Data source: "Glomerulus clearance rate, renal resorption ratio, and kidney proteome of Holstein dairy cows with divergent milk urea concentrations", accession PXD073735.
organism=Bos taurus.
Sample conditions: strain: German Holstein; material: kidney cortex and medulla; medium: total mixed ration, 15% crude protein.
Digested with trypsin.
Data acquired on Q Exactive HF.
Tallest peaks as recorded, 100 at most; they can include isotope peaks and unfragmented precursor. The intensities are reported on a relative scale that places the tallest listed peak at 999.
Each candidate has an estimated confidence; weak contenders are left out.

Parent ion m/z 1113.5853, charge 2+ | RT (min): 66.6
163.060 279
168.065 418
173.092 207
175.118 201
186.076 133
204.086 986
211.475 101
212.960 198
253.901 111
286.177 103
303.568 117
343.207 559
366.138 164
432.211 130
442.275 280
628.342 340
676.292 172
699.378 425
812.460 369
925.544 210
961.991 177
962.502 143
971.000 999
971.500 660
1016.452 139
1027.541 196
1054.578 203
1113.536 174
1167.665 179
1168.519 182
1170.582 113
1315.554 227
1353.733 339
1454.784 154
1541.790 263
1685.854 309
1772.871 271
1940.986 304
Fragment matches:
- y_1 +R, 175.118
- y_3 +PA, 343.207
- y_4 +V, 442.275
- y_6 +GE, 628.342
- y_7 +A, 699.378
- y_8 +L, 812.460
- y_9 +L, 925.544
- y_10 +E, 1054.578
- y_11 +L, 1167.665
- y_13 +GE, 1353.733
- y_14 +T, 1454.784
- y_15 +S, 1541.790
- y_17 +GS, 1685.854
- y_18 +S, 1772.871
- y_20 +PA, 1940.986
- y_20 2+, 971.000
- y_21 2+ +L, 1027.541
- b_2 +TA, 173.092
- b_3 +L, 286.177
- y_20-H2O 2+, 961.991
- y_20 2+ isotope, 971.500
Likeliest peptide: TALPASGSSTGELELLAGEVPAR - firm, 99%
Formula: C95H160N26O35
Monoisotopic mass: 2225.1539 Da
Precursor error: +0.9 ppm
Matched intensity: 64%
Backbone bonds with an ion: 16 of 22
Protein match: Epsin 1 (EPN1, F1N579)
Order taken from the database: T1-A2, P4-A5, G7-S8, G11-E12, G18-E19, P21-A22